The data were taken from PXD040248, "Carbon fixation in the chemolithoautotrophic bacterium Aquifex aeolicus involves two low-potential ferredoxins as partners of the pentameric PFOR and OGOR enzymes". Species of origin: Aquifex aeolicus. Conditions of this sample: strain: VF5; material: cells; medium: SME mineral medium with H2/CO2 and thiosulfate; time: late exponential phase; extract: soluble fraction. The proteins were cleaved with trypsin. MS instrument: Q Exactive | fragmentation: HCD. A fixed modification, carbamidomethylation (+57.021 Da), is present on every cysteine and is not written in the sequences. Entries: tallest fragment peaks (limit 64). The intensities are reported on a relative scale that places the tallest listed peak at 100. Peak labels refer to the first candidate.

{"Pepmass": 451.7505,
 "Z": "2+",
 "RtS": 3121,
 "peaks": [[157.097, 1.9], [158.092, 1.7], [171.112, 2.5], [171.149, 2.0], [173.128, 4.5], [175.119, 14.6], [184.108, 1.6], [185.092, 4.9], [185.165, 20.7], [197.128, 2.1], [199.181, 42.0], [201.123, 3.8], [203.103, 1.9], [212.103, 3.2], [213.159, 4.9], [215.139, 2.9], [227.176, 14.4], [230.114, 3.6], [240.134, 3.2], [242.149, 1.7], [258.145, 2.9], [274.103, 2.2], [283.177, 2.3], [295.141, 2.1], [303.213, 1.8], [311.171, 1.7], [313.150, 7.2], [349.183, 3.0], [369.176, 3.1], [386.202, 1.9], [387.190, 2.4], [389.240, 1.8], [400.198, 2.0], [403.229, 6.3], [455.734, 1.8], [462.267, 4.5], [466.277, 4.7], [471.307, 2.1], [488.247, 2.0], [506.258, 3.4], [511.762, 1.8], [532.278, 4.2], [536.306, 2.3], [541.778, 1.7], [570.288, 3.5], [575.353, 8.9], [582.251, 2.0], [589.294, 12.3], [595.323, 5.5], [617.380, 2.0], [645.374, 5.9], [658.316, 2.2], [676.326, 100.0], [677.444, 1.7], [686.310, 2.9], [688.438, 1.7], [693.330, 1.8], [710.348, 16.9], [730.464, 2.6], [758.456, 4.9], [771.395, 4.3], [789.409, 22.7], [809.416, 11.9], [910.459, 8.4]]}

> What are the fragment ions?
{"175.119": "y1 +R", "403.229": "y3 +LD", "532.278": "y4 +E", "589.294": "y5 +G", "676.326": "y6 +S", "789.409": "y7 +L", "227.176": "b2 +IL", "158.092": "y1-NH3", "386.202": "y3-NH3", "658.316": "y6-H2O", "771.395": "y7-H2O", "199.181": "a2", "173.128": "int(LS-CO)", "201.123": "int(LS)", "240.134": "int(LSG-H2O)", "258.145": "int(LSG)", "274.103": "int(SGE)", "387.190": "int(LSGE)"}

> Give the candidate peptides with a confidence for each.
ILSGELDR
Reliability: firm
Competing matches: -
Probable co-eluting peptide: VIGATTVDEYRK (3+), giving b2 213.159, y2 303.213, y3 466.277, y4 595.323, y5 710.348, y6 809.416, y7 910.459